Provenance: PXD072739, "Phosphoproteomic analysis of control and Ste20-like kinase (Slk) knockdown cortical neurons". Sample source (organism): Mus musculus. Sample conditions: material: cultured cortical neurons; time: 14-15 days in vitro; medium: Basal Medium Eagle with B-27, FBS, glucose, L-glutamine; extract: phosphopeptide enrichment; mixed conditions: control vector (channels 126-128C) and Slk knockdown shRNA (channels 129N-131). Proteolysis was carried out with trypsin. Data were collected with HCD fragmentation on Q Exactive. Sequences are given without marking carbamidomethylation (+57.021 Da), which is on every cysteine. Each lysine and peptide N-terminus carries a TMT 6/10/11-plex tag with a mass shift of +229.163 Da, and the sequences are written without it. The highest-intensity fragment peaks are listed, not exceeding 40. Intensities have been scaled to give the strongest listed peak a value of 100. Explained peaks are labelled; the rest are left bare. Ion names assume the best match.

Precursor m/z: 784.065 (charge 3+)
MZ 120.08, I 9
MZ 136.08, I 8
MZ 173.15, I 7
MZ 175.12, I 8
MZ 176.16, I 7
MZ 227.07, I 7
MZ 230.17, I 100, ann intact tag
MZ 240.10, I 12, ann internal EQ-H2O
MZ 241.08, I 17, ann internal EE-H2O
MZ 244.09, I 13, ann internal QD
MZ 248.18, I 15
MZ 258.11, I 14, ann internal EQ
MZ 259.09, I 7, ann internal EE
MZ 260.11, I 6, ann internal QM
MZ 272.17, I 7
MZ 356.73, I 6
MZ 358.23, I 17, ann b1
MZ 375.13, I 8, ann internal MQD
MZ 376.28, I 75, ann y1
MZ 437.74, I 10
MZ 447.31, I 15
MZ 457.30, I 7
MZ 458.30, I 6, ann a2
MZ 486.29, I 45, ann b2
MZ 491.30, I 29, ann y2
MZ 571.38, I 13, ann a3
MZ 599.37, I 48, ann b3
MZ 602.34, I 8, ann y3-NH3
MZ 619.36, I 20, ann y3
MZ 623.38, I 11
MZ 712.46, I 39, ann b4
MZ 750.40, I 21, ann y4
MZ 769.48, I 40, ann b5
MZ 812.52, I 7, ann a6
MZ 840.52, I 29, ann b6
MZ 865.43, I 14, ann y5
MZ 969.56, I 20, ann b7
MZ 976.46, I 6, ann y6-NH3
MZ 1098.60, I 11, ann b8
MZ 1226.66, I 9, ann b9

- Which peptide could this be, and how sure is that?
  QQLLGAEEQMQDMQDK [firm]

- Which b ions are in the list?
  b1, b2, b3, b4, b5, b6, b7, b8 and b9.